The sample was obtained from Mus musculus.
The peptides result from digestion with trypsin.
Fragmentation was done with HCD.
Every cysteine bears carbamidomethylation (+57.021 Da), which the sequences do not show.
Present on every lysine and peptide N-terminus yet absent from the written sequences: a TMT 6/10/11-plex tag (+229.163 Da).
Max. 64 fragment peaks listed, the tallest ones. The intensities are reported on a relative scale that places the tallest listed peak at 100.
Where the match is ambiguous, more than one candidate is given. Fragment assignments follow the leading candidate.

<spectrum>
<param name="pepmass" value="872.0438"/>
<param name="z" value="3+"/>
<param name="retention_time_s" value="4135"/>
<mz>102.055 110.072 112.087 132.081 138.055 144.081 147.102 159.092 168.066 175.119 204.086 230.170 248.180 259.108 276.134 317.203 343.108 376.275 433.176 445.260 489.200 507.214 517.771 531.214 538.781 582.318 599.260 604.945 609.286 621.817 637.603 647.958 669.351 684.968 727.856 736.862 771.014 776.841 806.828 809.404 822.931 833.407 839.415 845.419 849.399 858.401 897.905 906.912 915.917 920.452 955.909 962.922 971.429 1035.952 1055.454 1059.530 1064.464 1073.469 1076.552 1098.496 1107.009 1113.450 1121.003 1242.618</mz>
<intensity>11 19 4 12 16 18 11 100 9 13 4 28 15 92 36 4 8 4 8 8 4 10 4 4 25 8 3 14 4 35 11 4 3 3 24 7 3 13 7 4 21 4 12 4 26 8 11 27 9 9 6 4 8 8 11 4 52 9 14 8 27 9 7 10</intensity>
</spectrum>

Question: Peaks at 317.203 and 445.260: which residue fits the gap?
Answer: Gap of 128.057 observed, consistent with residue mass 128.059 for glutamine (Q).

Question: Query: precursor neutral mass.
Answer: A neutral mass of 2613.110 Da follows from (m/z − 1.00728) × 3.

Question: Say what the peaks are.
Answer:
m/z 276.13: y2
m/z 317.20: b1
m/z 445.26: b2
m/z 582.32: b3
m/z 669.35: b4
m/z 920.45: b6
m/z 1076.55: b7
m/z 538.78: b7²⁺
m/z 776.84: b11²⁺
m/z 955.91: b14²⁺
m/z 1113.45: b17²⁺
m/z 1059.53: b7-NH3
m/z 1242.62: b9-H3PO4
m/z 621.82: b9-H3PO4²⁺
m/z 727.86: b11-H3PO4²⁺
m/z 849.40: b13-H3PO4²⁺
m/z 906.91: b14-H3PO4²⁺
m/z 971.43: b15-H3PO4²⁺
m/z 1035.95: b16-H3PO4²⁺
m/z 1064.46: b17-H3PO4²⁺
m/z 1121.00: b18-H3PO4²⁺
m/z 102.06: imm(E)
m/z 110.07: imm(H)
m/z 112.09: imm(R-NH3)
m/z 159.09: imm(W)
m/z 230.17: tag ion

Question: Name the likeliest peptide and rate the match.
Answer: SQHSNHRPS(+79.97)PDQDDEEGIWA (secure, 99%)

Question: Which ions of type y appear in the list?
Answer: y2.